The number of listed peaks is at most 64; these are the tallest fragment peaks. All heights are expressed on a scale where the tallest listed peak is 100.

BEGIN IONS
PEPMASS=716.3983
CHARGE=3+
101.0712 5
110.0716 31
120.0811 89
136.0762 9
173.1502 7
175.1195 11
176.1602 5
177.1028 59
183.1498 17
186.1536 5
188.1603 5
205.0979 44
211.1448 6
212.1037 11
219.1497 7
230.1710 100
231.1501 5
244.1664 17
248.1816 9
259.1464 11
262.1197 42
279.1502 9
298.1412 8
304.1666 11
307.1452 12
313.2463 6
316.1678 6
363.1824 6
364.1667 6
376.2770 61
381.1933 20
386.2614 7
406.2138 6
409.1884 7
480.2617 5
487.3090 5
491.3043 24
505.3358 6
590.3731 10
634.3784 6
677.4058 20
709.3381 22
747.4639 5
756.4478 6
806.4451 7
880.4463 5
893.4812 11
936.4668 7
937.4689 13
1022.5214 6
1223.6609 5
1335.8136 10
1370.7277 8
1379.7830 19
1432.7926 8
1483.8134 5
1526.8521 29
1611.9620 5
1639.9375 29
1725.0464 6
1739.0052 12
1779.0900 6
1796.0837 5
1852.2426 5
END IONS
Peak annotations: {"y1": 376.2770, "y2": 491.3043, "y3": 590.3731, "y4": 677.4058, "y5": 806.4451, "y6": 893.4812, "y7": 1022.5214, "y8": 1379.7830, "y9": 1526.8521, "y10": 1639.9375, "y11": 1739.0052, "b2": 205.0979, "b3": 262.1197, "b4": 409.1884, "a2": 177.1028, "a4": 381.1933, "int(GFV)": 304.1666, "int(K[TMT6plex]E)": 487.3090, "int(FK[TMT6plex])": 505.3358, "int(FK[TMT6plex]E)": 634.3784, "int(LFK[TMT6plex]E)": 747.4639, "Imm-F": 120.0811, "tag ion": 230.1710}
Possible sequences: {"GFGFVLFK[TMT6plex]ESESVDK[TMT6plex]": "99%"}
PTMs: a TMT 6/10/11-plex tag on K8 and a TMT 6/10/11-plex tag on K15 | Calculated mass: 2146.1716 Da | Precursor mass error: +0.7 ppm | Intensity explained: 64% | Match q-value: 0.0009 | Measured neutral mass: 2146.173 Da

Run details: organism=Homo sapiens. The proteins underwent trypsin digestion. Acquisition was done on Q Exactive HF-X. Charge deconvolution was applied to those fragments whose charge was readable.